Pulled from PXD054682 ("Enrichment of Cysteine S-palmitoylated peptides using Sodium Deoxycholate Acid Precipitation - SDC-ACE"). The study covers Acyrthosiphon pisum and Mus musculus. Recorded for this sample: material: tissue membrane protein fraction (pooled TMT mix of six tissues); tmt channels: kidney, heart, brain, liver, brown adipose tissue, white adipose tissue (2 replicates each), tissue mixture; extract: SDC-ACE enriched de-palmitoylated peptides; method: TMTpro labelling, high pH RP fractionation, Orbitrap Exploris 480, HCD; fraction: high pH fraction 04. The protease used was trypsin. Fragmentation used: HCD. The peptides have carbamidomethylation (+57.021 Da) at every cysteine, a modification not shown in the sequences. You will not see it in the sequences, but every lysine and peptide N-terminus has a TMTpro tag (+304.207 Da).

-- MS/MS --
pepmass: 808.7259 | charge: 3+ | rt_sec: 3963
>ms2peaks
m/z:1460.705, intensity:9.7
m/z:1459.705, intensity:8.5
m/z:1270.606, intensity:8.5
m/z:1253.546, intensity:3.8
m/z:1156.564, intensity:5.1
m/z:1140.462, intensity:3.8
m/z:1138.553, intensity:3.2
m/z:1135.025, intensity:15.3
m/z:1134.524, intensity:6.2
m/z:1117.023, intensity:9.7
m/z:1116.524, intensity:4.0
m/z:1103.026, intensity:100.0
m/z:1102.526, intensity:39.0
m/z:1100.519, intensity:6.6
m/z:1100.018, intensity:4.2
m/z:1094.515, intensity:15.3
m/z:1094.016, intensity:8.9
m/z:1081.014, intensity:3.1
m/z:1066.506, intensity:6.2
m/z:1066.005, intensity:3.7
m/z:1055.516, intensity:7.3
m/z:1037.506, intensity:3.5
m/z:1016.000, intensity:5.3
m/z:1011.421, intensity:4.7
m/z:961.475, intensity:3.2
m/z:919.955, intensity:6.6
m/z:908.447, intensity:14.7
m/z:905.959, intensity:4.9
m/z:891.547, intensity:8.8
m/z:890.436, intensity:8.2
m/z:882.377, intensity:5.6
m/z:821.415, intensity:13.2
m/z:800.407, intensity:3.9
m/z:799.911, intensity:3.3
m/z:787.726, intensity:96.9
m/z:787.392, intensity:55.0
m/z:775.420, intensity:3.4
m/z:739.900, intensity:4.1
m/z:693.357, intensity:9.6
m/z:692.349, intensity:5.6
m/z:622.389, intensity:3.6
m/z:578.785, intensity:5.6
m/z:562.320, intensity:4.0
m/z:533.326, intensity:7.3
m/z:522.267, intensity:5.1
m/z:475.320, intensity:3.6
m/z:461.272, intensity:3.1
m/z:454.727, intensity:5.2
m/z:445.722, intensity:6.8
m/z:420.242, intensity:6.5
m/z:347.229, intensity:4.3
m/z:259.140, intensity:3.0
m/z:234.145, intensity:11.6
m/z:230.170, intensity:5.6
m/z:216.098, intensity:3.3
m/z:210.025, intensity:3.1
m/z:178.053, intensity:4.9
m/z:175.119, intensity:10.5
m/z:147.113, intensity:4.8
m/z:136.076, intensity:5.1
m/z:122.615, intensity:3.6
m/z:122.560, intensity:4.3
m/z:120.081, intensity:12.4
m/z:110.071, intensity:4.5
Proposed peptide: GLFGGNTRIEEACEM(ox)YTR, 90%
Formula: C96[13C]7H163N27[15N]2O34S2
Monoisotopic mass: 2423.1534 Da
Mass error: +1.0 ppm
Explained intensity: 38%
Cleavages seen: 6 of 17
Species: Mus musculus
Neutral mass: 2423.156 Da
Assigned peaks: 175.119 = y1, 475.320 = b2, 622.389 = b3, 739.900 = b11++, 775.420 = b12++, 919.955 = b14++, 259.140 = y2-NH3, 522.267 = y4-CH4SO, 882.377 = y7-CH4SO, 1011.421 = y8-CH4SO, 1140.462 = y9-CH4SO, 1253.546 = y10-CH4SO, 1066.005 = b16-H2O++, 1116.524 = b17-H2O++, 1117.023 = b17-NH3++, 787.392 = p-CH4SO+++, 120.081 = immonium F, 136.076 = immonium Y, 787.726 = p-CH4SO+++ 13C, 1066.506 = b16-H2O++ 13C